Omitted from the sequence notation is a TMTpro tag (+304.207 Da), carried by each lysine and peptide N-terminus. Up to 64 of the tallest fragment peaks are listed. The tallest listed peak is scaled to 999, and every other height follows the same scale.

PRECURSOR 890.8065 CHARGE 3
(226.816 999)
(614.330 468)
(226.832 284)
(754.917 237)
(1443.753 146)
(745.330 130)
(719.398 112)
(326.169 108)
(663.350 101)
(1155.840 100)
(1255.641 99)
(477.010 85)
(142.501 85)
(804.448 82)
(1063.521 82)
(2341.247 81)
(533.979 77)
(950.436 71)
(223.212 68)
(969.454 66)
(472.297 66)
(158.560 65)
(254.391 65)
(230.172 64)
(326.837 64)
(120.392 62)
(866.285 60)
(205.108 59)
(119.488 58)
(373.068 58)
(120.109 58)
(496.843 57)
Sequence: EKDMDPLAVLVSSANAMDR
Confidence: high
Chemical formula: C101[13C]14H194N26[15N]4O37S2; Calculated mass: 2669.4014 Da; Intensity explained: 31%; Bond coverage: 5 of 18; Source protein: HD-GYP domain-containing protein (Bd1817, Q6MM30); Organism: Bdellovibrio bacteriovorus; Residues whose order the peaks leave open: E1-D5, P6-L7, V11-R19
Marked peaks:
- 326.169: internal DPL
- 614.330: b(5)^2+
- 719.398: b(7)^2+
- 754.917: b(8)^2+
- 804.448: b(9)^2+
- 950.436: y(9)
- 1063.521: y(10)
- 1443.753: y(14)

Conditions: Sample organism: Bdellovibrio bacteriovorus HD100. Experimental condition: strain: HD100 and K-12 MG1655; material: cell pellet; genotype: wild type; medium: Ca/HEPES buffer. The proteins underwent trypsin digestion. The spectra were recorded on Orbitrap Fusion Lumos.